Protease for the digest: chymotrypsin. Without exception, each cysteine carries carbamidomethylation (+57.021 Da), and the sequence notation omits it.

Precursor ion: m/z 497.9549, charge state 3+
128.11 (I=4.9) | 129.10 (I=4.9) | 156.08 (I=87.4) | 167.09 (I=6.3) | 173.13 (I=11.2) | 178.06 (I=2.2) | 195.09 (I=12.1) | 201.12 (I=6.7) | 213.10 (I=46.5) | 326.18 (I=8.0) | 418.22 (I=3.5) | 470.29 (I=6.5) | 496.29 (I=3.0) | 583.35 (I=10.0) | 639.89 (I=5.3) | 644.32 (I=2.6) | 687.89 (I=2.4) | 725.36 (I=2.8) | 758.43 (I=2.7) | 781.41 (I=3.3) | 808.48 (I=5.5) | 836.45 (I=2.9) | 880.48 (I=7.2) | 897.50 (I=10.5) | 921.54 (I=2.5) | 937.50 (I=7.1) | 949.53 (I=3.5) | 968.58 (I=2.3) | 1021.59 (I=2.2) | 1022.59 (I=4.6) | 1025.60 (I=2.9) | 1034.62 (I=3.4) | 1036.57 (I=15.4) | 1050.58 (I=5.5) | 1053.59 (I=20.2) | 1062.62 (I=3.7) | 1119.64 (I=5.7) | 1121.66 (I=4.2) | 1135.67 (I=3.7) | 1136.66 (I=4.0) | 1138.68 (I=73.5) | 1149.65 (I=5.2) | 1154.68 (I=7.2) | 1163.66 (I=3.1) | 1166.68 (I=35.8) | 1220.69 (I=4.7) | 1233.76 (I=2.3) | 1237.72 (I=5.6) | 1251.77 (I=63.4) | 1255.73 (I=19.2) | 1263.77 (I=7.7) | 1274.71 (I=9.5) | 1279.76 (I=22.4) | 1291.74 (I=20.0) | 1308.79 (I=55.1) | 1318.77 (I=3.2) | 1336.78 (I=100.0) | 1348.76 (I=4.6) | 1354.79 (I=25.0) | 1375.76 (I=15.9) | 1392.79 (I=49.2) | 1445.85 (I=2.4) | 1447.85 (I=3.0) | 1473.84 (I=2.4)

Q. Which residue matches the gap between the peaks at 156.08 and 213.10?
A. Gap of 57.02 observed, consistent with residue mass 57.02 for glycine (G).

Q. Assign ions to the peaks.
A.
156.08 → y1
173.13 → a2
195.09 → y2-H2O
201.12 → b2
213.10 → y2
326.18 → y3
496.29 → y5
687.89 → y14-H2O++
808.48 → y8
880.48 → b9-NH3
897.50 → b9
1021.59 → y10
1025.60 → a11
1036.57 → b11-NH3
1053.59 → b11
1138.68 → a12
1149.65 → b12-NH3
1166.68 → b12
1251.77 → a13
1274.71 → y13-NH3
1279.76 → b13
1291.74 → y13
1308.79 → a14
1318.77 → b14-H2O
1336.78 → b14
1375.76 → y14-NH3
1392.79 → y14

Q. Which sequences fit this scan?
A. VTGGRNVGRVGIIGH [very strong]

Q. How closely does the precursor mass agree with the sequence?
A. Taking 497.9549 as the calculated m/z, the error equals -0.1 ppm.